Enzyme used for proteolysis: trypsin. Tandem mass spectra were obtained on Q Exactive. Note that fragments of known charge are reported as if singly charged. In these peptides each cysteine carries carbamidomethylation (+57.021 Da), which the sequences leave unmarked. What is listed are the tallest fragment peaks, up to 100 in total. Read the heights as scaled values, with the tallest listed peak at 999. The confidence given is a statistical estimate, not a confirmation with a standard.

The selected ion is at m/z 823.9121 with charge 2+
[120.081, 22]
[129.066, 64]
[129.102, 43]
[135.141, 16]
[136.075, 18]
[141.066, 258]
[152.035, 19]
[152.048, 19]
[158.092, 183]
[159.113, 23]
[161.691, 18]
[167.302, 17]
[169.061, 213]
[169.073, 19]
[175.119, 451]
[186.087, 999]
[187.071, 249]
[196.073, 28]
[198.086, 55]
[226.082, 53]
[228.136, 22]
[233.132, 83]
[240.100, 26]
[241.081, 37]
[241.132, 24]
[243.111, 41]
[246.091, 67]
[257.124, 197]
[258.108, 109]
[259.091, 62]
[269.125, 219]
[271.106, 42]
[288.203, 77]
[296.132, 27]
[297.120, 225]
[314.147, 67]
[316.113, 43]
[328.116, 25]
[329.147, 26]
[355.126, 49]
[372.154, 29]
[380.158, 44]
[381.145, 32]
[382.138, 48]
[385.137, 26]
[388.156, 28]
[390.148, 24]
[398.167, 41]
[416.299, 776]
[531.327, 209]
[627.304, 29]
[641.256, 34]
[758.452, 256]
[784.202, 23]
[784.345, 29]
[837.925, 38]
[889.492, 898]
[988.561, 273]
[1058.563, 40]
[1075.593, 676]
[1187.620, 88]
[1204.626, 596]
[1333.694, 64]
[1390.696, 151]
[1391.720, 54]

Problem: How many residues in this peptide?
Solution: The peptide is 15 residues long.

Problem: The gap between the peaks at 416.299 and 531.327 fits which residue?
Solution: Peak-to-peak difference 115.028; matches aspartate (D), residue mass 115.027.

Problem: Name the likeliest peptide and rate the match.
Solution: ANAGEESVMNLDKLR
Match confidence: 99%

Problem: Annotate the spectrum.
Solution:
175.119 → y(1)
288.203 → y(2)
416.299 → y(3)
531.327 → y(4)
758.452 → y(6)
889.492 → y(7)
988.561 → y(8)
1075.593 → y(9)
1204.626 → y(10)
1390.696 → y(12)
186.087 → b(2)
257.124 → b(3)
314.147 → b(4)
1058.563 → y(9)-NH3
169.061 → b(2)-NH3
240.100 → b(3)-NH3
296.132 → b(4)-H2O
297.120 → b(4)-NH3
641.256 → b(7)-H2O
158.092 → a(2)
129.066 → AG internal
187.071 → GE internal
228.136 → NL internal
241.081 → EE-H2O internal
243.111 → NAG internal
246.091 → MN internal
258.108 → AGE internal
259.091 → EE internal
316.113 → GEE internal
372.154 → NAGE internal

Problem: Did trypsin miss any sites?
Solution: Yes, 1: after K13.

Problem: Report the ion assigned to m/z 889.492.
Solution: The ion y(7) gives the peak at m/z 889.492; it corresponds to the last 7 residues (MNLDKLR), charge 1+.

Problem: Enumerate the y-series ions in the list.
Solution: y1, y2, y3, y4, y6, y7, y8, y9, y10 and y12.